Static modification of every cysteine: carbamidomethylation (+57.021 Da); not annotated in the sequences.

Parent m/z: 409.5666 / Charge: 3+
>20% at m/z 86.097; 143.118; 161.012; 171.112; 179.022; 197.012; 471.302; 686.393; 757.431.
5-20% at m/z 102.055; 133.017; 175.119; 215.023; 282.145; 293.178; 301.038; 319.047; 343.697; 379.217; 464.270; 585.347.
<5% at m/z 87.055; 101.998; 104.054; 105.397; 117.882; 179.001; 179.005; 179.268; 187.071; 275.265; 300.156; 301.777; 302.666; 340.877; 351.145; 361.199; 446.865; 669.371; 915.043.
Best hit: GLEGLATNPAKR [99%]
Mods: none
Elemental formula: C52H91N17O17
Theoretical neutral mass: 1225.6779 Da
Precursor error: +0.1 ppm
Cleavages seen: 7 of 11
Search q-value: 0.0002
Precursor neutral mass: 1225.678 Da
Residues whose order the peaks leave open: G1-L2, G4-L5, P9-K11
Ion assignments:
ion	m/z
y1	175.119
y4	471.302
y5	585.347
y5^2+	293.178
y6	686.393
y6^2+	343.697
y7	757.431
y7^2+	379.217
y9^2+	464.270
b2	171.112
b3	300.156
y6-NH3	669.371
b3-H2O	282.145
a2	143.118
int(EG)	187.071
imm(L/I)	86.097
imm(N)	87.055
imm(E)	102.055

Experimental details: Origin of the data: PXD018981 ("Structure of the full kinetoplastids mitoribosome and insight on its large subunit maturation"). The study's record names Leishmania tarentolae and Trypanosoma cruzi cruzi. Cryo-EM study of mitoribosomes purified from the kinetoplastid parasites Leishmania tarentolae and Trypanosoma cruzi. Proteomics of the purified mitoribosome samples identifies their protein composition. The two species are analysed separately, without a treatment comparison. Enzymatic digestion was performed using trypsin. Which instrument? Q Exactive.